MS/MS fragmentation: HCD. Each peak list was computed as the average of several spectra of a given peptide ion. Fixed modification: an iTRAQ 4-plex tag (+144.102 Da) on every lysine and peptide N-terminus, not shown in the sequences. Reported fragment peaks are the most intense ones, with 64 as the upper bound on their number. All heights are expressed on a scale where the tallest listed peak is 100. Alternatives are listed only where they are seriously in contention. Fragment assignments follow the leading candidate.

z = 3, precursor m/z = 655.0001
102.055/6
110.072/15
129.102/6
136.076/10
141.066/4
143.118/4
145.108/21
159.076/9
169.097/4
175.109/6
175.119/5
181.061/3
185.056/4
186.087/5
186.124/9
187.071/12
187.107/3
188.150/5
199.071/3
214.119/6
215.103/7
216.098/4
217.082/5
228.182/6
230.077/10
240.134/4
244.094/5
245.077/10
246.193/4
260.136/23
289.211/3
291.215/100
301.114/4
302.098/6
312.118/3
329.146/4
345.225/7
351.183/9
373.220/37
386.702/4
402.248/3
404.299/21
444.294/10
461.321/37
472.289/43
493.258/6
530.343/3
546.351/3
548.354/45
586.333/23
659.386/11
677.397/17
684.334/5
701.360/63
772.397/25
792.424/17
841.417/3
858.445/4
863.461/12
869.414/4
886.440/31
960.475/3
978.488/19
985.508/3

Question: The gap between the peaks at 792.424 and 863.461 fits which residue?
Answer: Between the peaks lies a gap of 71.037, matching alanine (A), for which the residue mass is 71.037.

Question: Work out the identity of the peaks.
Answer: 291.215 is y1 +K, 404.299 is y2 +L, 461.321 is y3 +G, 548.354 is y4 +S, 677.397 is y5 +E, 792.424 is y6 +D, 863.461 is y7 +A, 978.488 is y8 +D, 260.136 is b1 +D, 373.220 is b2 +L, 472.289 is b3 +V, 586.333 is b4 +N, 701.360 is b5 +D, 772.397 is b6 +A, 886.440 is b7 +N, 985.508 is b8 +V, 530.343 is y4-H2O, 659.386 is y5-H2O, 960.475 is y8-H2O, 684.334 is b5-NH3, 869.414 is b7-NH3, 345.225 is a2, 444.294 is a3, 858.445 is a7, 159.076 is internal DA-CO, 186.087 is internal AN, 186.124 is internal VN-CO, 187.071 is internal DA, 187.107 is internal VD-CO, 199.071 is internal ES-H2O, 214.119 is internal VN, 215.103 is internal VD, 217.082 is internal ES, 230.077 is internal ND, 245.077 is internal DE, 301.114 is internal NDA, 302.098 is internal DAD, 329.146 is internal VND, 102.055 is imm. E, 145.108 is tag ion

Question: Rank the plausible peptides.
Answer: DLVNDANVDADESGLK
Confidence in the match: very high, 99%
Runners-up: none close